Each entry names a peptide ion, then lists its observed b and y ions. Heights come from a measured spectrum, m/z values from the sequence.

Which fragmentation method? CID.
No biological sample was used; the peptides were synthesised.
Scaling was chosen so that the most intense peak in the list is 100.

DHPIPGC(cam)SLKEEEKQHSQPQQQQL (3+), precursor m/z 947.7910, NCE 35
	[309.16,1%] "b(6)++"
	[350.15,1%] "b(3)"
	[388.22,1%] "y(3)"
	[389.17,1%] "b(7)++"
	[463.23,5%] "b(4)"
	[489.23,1%] "b(9)++"
	[516.28,1%] "y(4)"
	[547.27,1%] "y(9)++"
	[553.28,1%] "b(10)++"
	[560.28,1%] "b(5)"
	[611.30,1%] "y(10)++"
	[617.30,1%] "b(6)"
	[617.80,1%] "b(11)++"
	[644.34,1%] "y(5)"
	[675.35,1%] "y(11)++"
	[682.32,1%] "b(12)++"
	[739.87,1%] "y(12)++"
	[741.39,17%] "y(6)"
	[746.84,1%] "b(13)++"
	[777.33,1%] "b(7)"
	[804.39,1%] "y(13)++"
	[810.89,1%] "b(14)++"
	[864.37,19%] "b(8)"
	[868.91,1%] "y(14)++"
	[869.45,2%] "y(7)"
	[874.92,2%] "b(15)++"
	[956.48,1%] "y(8)"
	[977.45,1%] "b(9)"
	[986.96,2%] "b(17)++"
	[989.50,1%] "y(16)++"
	[1033.02,2%] "y(17)++"
	[1050.99,17%] "b(18)++"
	[1093.54,3%] "y(9)"
	[1099.52,1%] "b(19)++"
	[1105.55,1%] "b(10)"
	[1113.03,1%] "y(18)++"
	[1141.55,2%] "y(19)++"
	[1163.55,3%] "b(20)++"
	[1190.07,68%] "y(20)++"
	[1221.60,2%] "y(10)"
	[1227.58,4%] "b(21)++"
	[1234.59,1%] "b(11)"
	[1246.61,4%] "y(21)++"
	[1291.61,3%] "b(22)++"
	[1295.14,100%] "y(22)++"
	[1349.69,1%] "y(11)"
	[1363.63,1%] "b(12)"
	[1363.67,1%] "y(23)++"
	[1478.73,1%] "y(12)"
	[1492.67,1%] "b(13)"
	[1607.78,1%] "y(13)"
	[1620.77,1%] "b(14)"
	[1736.82,1%] "y(14)"
	[1748.83,1%] "b(15)"
	[1864.91,1%] "y(15)"

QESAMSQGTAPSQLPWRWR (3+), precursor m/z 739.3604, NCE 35
	[258.11,2%] "b(2)"
	[259.15,1%] "y(3)++"
	[345.14,1%] "b(3)"
	[352.19,1%] "y(4)++"
	[361.20,1%] "y(2)"
	[400.72,6%] "y(5)++"
	[416.18,1%] "b(4)"
	[457.26,2%] "y(6)++"
	[517.30,1%] "y(3)"
	[521.29,1%] "y(7)++"
	[547.22,1%] "b(5)"
	[564.81,1%] "y(8)++"
	[613.33,17%] "y(9)++"
	[634.25,2%] "b(6)"
	[648.85,19%] "y(10)++"
	[699.38,10%] "y(11)++"
	[703.38,4%] "y(4)"
	[727.89,78%] "y(12)++"
	[762.31,1%] "b(7)"
	[791.92,28%] "y(13)++"
	[800.43,3%] "y(5)"
	[819.33,1%] "b(8)"
	[835.43,100%] "y(14)++"
	[900.95,38%] "y(15)++"
	[913.52,1%] "y(6)"
	[920.38,1%] "b(9)"
	[928.44,2%] "b(17)++"
	[991.41,1%] "b(10)"
	[1041.57,1%] "y(7)"
	[1088.47,1%] "b(11)"
	[1128.61,1%] "y(8)"
	[1225.66,1%] "y(9)"
	[1296.70,1%] "y(10)"
	[1416.64,1%] "b(14)"

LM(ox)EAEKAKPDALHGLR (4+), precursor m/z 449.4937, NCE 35
	[161.43,1%] "y(4)+++"
	[173.12,1%] "y(3)++"
	[175.12,1%] "y(1)"
	[199.13,1%] "y(5)+++"
	[241.65,13%] "y(4)++"
	[261.13,6%] "b(2)"
	[261.15,6%] "y(7)+++"
	[288.20,1%] "y(2)"
	[293.50,2%] "y(8)+++"
	[298.19,1%] "y(5)++"
	[306.50,1%] "b(8)+++"
	[333.71,15%] "y(6)++"
	[336.20,1%] "y(9)+++"
	[338.85,1%] "b(9)+++"
	[345.22,16%] "y(3)"
	[359.88,2%] "y(10)+++"
	[377.19,1%] "b(10)+++"
	[390.17,2%] "b(3)"
	[391.22,2%] "y(7)++"
	[395.19,1%] "b(7)++"
	[400.87,2%] "b(11)+++"
	[402.58,13%] "y(11)+++"
	[438.56,1%] "b(12)+++"
	[439.75,17%] "y(8)++"
	[445.59,1%] "y(12)+++"
	[459.24,3%] "b(8)++"
	[461.21,1%] "b(4)"
	[482.28,10%] "y(4)"
	[484.25,4%] "b(13)+++"
	[503.79,3%] "y(9)++"
	[512.28,100%] "y(14)+++"
	[539.31,2%] "y(10)++"
	[565.28,10%] "b(10)++"
	[590.25,2%] "b(5)"
	[595.37,3%] "y(5)"
	[600.80,4%] "b(11)++"
	[603.36,3%] "y(11)++"
	[657.34,8%] "b(12)++"
	[666.40,2%] "y(6)"
	[667.88,2%] "y(12)++"
	[703.40,2%] "y(13)++"
	[718.34,1%] "b(6)"
	[754.38,1%] "b(14)++"
	[767.92,1%] "y(14)++"
	[781.43,1%] "y(7)"
	[789.38,1%] "b(7)"
	[878.48,1%] "y(8)"
	[917.48,1%] "b(8)"
	[1006.58,1%] "y(9)"
	[1014.53,1%] "b(9)"
	[1077.62,1%] "y(10)"
	[1200.59,1%] "b(11)"

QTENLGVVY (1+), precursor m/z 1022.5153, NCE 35
	[359.16,1%] "b(3)"
	[437.24,1%] "y(4)"
	[473.20,3%] "b(4)"
	[550.32,3%] "y(5)"
	[586.28,15%] "b(5)"
	[643.30,7%] "b(6)"
	[664.37,8%] "y(6)"
	[742.37,68%] "b(7)"
	[793.41,4%] "y(7)"
	[841.44,100%] "b(8)"
	[894.46,1%] "y(8)"

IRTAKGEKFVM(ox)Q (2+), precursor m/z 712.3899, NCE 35
	[270.19,2%] "b(2)"
	[294.11,8%] "y(2)"
	[314.20,1%] "b(6)++"
	[371.24,1%] "b(3)"
	[378.72,1%] "b(7)++"
	[393.18,4%] "y(3)"
	[399.20,1%] "y(6)++"
	[442.28,5%] "b(4)"
	[442.77,5%] "b(8)++"
	[516.30,6%] "b(9)++"
	[527.27,1%] "y(9)++"
	[540.25,5%] "y(4)"
	[565.84,37%] "b(10)++"
	[570.37,16%] "b(5)"
	[577.80,1%] "y(10)++"
	[627.39,2%] "b(6)"
	[639.36,100%] "b(11)++"
	[655.85,2%] "y(11)++"
	[668.34,8%] "y(5)"
	[756.44,12%] "b(7)"
	[797.39,1%] "y(6)"
	[854.41,10%] "y(7)"
	[884.53,24%] "b(8)"
	[982.50,6%] "y(8)"
	[1031.60,13%] "b(9)"
	[1053.54,1%] "y(9)"
	[1130.67,23%] "b(10)"
	[1154.59,4%] "y(10)"
	[1277.70,2%] "b(11)"
	[1310.69,1%] "y(11)"

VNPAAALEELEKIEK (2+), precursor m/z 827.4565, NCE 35
	[276.16,1%] "y(2)"
	[311.17,2%] "b(3)"
	[382.21,2%] "b(4)"
	[389.24,3%] "y(3)"
	[453.25,2%] "b(5)"
	[509.28,1%] "y(8)++"
	[517.33,9%] "y(4)"
	[524.28,3%] "b(6)"
	[601.34,2%] "y(10)++"
	[633.34,1%] "b(12)++"
	[636.86,2%] "y(11)++"
	[637.37,4%] "b(7)"
	[646.38,5%] "y(5)"
	[672.37,1%] "y(12)++"
	[689.88,9%] "b(13)++"
	[720.90,100%] "y(13)++"
	[754.40,1%] "b(14)++"
	[759.46,4%] "y(6)"
	[766.41,4%] "b(8)"
	[777.92,9%] "y(14)++"
	[888.50,6%] "y(7)"
	[895.45,4%] "b(9)"
	[1008.54,4%] "b(10)"
	[1017.55,15%] "y(8)"
	[1130.63,12%] "y(9)"
	[1137.58,5%] "b(11)"
	[1201.67,15%] "y(10)"
	[1265.67,2%] "b(12)"
	[1272.70,8%] "y(11)"
	[1343.74,2%] "y(12)"
	[1378.76,9%] "b(13)"
	[1440.79,10%] "y(13)"
	[1507.80,4%] "b(14)"
	[1554.84,1%] "y(14)"

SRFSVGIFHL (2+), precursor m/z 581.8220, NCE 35
	[244.14,4%] "b(2)"
	[269.16,18%] "y(2)"
	[289.16,1%] "b(5)++"
	[343.21,1%] "y(6)++"
	[374.21,2%] "b(7)++"
	[391.21,1%] "b(3)"
	[416.23,15%] "y(3)"
	[447.75,3%] "b(8)++"
	[460.26,7%] "y(8)++"
	[478.24,5%] "b(4)"
	[516.27,100%] "b(9)++"
	[529.31,6%] "y(4)"
	[538.31,13%] "y(9)++"
	[577.31,1%] "b(5)"
	[586.33,2%] "y(5)"
	[634.33,2%] "b(6)"
	[685.40,3%] "y(6)"
	[747.41,28%] "b(7)"
	[772.44,6%] "y(7)"
	[894.48,55%] "b(8)"
	[919.50,10%] "y(8)"
	[1031.54,5%] "b(9)"
	[1075.60,1%] "y(9)"

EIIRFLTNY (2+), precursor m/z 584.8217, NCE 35
	[182.08,16%] "y(1)"
	[243.13,9%] "b(2)"
	[296.12,43%] "y(2)"
	[330.20,1%] "b(5)++"
	[356.22,3%] "b(3)"
	[386.74,1%] "b(6)++"
	[397.17,100%] "y(3)"
	[407.22,1%] "y(6)++"
	[437.26,2%] "b(7)++"
	[463.76,3%] "y(7)++"
	[494.28,42%] "b(8)++"
	[510.26,12%] "y(4)"
	[512.32,14%] "b(4)"
	[520.30,3%] "y(8)++"
	[657.32,16%] "y(5)"
	[659.39,8%] "b(5)"
	[772.47,97%] "b(6)"
	[813.43,20%] "y(6)"
	[873.52,40%] "b(7)"
	[926.51,23%] "y(7)"
	[987.56,26%] "b(8)"
	[1039.59,2%] "y(8)"

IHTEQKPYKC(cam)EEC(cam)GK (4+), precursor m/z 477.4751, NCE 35
	[147.11,1%] "y(1)"
	[204.13,1%] "y(2)"
	[241.12,1%] "b(4)++"
	[246.47,1%] "b(6)+++"
	[247.11,1%] "y(4)++"
	[251.15,20%] "b(2)"
	[278.82,1%] "b(7)+++"
	[304.13,1%] "y(7)+++"
	[305.15,1%] "b(5)++"
	[311.63,1%] "y(5)++"
	[333.17,1%] "b(8)+++"
	[352.20,9%] "b(3)"
	[364.16,3%] "y(3)"
	[369.20,2%] "b(6)++"
	[375.87,1%] "b(9)+++"
	[390.84,18%] "y(9)+++"
	[391.64,10%] "y(6)++"
	[417.73,2%] "b(7)++"
	[429.22,3%] "b(10)+++"
	[433.53,3%] "y(10)+++"
	[455.69,4%] "y(7)++"
	[472.23,3%] "b(11)+++"
	[481.24,1%] "b(4)"
	[493.21,4%] "y(4)"
	[499.26,2%] "b(8)++"
	[515.25,2%] "b(12)+++"
	[519.23,2%] "y(12)+++"
	[537.22,4%] "y(8)++"
	[552.92,100%] "y(13)+++"
	[563.31,5%] "b(9)++"
	[568.59,2%] "b(13)+++"
	[585.75,92%] "y(9)++"
	[587.60,11%] "b(14)+++"
	[598.60,51%] "y(14)+++"
	[609.30,8%] "b(5)"
	[622.25,3%] "y(5)"
	[643.32,2%] "b(10)++"
	[649.80,5%] "y(10)++"
	[707.84,1%] "b(11)++"
	[713.83,4%] "y(11)++"
	[737.39,2%] "b(6)"
	[772.36,1%] "b(12)++"
	[778.35,1%] "y(12)++"
	[782.28,3%] "y(6)"
	[828.87,1%] "y(13)++"
	[834.45,1%] "b(7)"
	[897.40,1%] "y(14)++"
	[910.38,1%] "y(7)"
	[1073.44,1%] "y(8)"
	[1170.49,1%] "y(9)"

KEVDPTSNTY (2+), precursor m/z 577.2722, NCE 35
	[182.08,14%] "y(1)"
	[258.14,2%] "b(2)"
	[283.13,14%] "y(2)"
	[285.15,1%] "b(5)++"
	[335.67,1%] "b(6)++"
	[357.21,24%] "b(3)"
	[379.19,5%] "b(7)++"
	[397.17,4%] "y(3)"
	[436.21,1%] "b(8)++"
	[472.24,64%] "b(4)"
	[484.20,6%] "y(4)"
	[486.74,100%] "b(9)++"
	[585.25,1%] "y(5)"
	[670.34,18%] "b(6)"
	[682.30,46%] "y(6)"
	[757.37,15%] "b(7)"
	[797.33,26%] "y(7)"
	[871.42,22%] "b(8)"
	[896.40,2%] "y(8)"
	[972.46,55%] "b(9)"
	[1025.44,1%] "y(9)"

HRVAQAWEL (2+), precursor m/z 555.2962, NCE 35
	[261.14,2%] "y(2)"
	[294.17,4%] "b(2)"
	[296.67,1%] "b(5)++"
	[332.19,2%] "b(6)++"
	[393.24,1%] "b(3)"
	[425.23,21%] "b(7)++"
	[447.22,2%] "y(3)"
	[464.27,3%] "b(4)"
	[489.75,100%] "b(8)++"
	[518.26,1%] "y(4)"
	[592.33,8%] "b(5)"
	[646.32,2%] "y(5)"
	[663.37,12%] "b(6)"
	[717.36,1%] "y(6)"
	[816.43,2%] "y(7)"
	[849.45,17%] "b(7)"
	[972.53,1%] "y(8)"
	[978.49,1%] "b(8)"

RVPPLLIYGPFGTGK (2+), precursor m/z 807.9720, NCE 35
	[256.18,12%] "b(2)"
	[305.18,6%] "y(3)"
	[332.18,1%] "y(7)++"
	[353.23,2%] "b(3)"
	[362.20,20%] "y(4)"
	[395.27,3%] "b(7)++"
	[450.28,1%] "b(4)"
	[470.25,1%] "y(9)++"
	[505.31,5%] "b(9)++"
	[509.27,4%] "y(5)"
	[563.37,13%] "b(5)"
	[583.33,1%] "y(11)++"
	[606.32,32%] "y(6)"
	[627.37,8%] "b(11)++"
	[655.88,3%] "b(12)++"
	[663.35,56%] "y(7)"
	[676.45,47%] "b(6)"
	[680.39,22%] "y(13)++"
	[706.41,8%] "b(13)++"
	[734.92,5%] "b(14)++"
	[789.53,100%] "b(7)"
	[826.41,53%] "y(8)"
	[939.49,28%] "y(9)"
	[952.60,70%] "b(8)"
	[1009.62,57%] "b(9)"
	[1052.58,10%] "y(10)"
	[1106.67,2%] "b(10)"
	[1165.66,2%] "y(11)"
	[1253.74,39%] "b(11)"
	[1262.71,5%] "y(12)"
	[1310.76,20%] "b(12)"
	[1359.77,50%] "y(13)"
	[1411.81,25%] "b(13)"
	[1458.84,8%] "y(14)"
	[1468.83,16%] "b(14)"